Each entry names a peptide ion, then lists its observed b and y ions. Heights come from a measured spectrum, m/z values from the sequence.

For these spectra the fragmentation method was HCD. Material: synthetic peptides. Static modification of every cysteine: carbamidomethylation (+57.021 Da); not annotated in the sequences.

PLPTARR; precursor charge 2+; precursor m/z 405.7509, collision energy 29
peak(175.119, 19)(y1) peak(211.144, 18)(b2) peak(300.682, 100)(y5²⁺) peak(357.224, 15)(y6²⁺) peak(600.358, 53)(y5)
peak(713.442, 4)(y6)

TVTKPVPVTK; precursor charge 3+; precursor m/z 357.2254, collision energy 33
peak(147.113, 46)(y1) peak(201.123, 22)(b2) peak(222.644, 11)(y4²⁺) peak(248.160, 74)(y2) peak(347.229, 18)(y3)
peak(362.224, 28)(b7²⁺) peak(384.753, 3)(y7²⁺) peak(444.282, 100)(y4) peak(527.319, 4)(b5) peak(543.350, 5)(y5)
peak(640.403, 34)(y6) peak(723.440, 7)(b7)

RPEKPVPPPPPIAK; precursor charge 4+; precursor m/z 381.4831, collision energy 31
peak(147.113, 7)(y1) peak(214.647, 1)(y4²⁺) peak(218.150, 21)(y2) peak(254.161, 3)(b2) peak(263.173, 1)(y5²⁺)
peak(268.829, 1)(b7³⁺) peak(301.180, 1)(b8³⁺) peak(304.679, 9)(b5²⁺) peak(331.234, 5)(y3) peak(354.214, 100)(b6²⁺)
peak(360.226, 1)(y7²⁺) peak(383.204, 4)(b3) peak(402.740, 68)(b7²⁺) peak(428.287, 33)(y4) peak(451.266, 34)(b8²⁺)
peak(499.793, 6)(b9²⁺) peak(511.299, 3)(b4) peak(525.340, 22)(y5) peak(608.352, 5)(b5) peak(622.392, 4)(y6)
peak(707.420, 2)(b6) peak(719.445, 1)(y7) peak(804.473, 5)(b7) peak(901.525, 1)(b8)